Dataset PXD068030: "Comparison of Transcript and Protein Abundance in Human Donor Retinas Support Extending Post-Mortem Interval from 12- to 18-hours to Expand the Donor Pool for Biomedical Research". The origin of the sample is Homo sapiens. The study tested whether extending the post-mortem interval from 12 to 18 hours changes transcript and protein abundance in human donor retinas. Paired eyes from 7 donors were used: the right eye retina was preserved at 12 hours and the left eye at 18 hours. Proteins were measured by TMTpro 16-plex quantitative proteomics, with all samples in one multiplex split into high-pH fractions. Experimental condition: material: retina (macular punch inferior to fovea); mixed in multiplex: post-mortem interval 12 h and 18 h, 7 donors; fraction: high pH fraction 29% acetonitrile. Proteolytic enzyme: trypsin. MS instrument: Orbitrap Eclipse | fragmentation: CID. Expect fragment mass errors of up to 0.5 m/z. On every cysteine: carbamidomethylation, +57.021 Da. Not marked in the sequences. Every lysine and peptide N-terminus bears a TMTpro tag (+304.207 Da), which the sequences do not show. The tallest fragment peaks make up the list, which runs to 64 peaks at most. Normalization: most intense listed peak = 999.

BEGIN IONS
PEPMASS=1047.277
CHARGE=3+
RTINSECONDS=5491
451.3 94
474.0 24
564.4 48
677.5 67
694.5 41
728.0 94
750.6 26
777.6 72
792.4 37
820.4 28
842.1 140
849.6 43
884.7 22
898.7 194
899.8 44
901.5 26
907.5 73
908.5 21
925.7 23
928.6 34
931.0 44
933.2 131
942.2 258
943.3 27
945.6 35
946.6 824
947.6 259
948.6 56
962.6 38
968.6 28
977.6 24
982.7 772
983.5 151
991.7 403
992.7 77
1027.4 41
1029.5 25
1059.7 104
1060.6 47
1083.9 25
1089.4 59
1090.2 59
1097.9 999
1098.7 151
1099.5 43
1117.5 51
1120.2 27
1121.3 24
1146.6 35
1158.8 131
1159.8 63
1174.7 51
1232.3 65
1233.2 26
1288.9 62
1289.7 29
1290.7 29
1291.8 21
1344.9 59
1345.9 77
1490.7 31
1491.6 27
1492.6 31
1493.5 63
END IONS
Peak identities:
y1 +K 451.3
y2 +I 564.4
y3 +I 677.5
y5 +GD 849.6
y6 +P 946.6
y7 +L 1059.7
y8 +V 1158.8
y10 +SV 1344.9
b4 792.4
b5 +D 907.5
b7^2 +KD 728.0
b9^2 +VE 842.1
b10^2 +L 898.7
b11^2 +S 942.2
b12^2 +V 991.7
b14^2 +VL 1097.9
b17^2 +PGD 1232.3
b18^2 +I 1288.9
y6-18 928.6
b11-18^2 933.2
b12-18^2 982.7
b5 iso1 908.5
y6 iso1 947.6
y7 iso1 1060.6
y8 iso1 1159.8
What it could be:
1. ENMIDKDVELSVVLPGDIIK (confident)
Mods: only the fixed ones
Cleavages seen: 13 of 19
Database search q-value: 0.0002
Source protein: Cordon-bleu protein-like 1 (COBLL1, Q53SF7)
Position in protein: 51-70
Observed mass: 3138.809 Da
Residues whose order the peaks leave open: E1-I4, K6-D7, V8-E9, G16-D17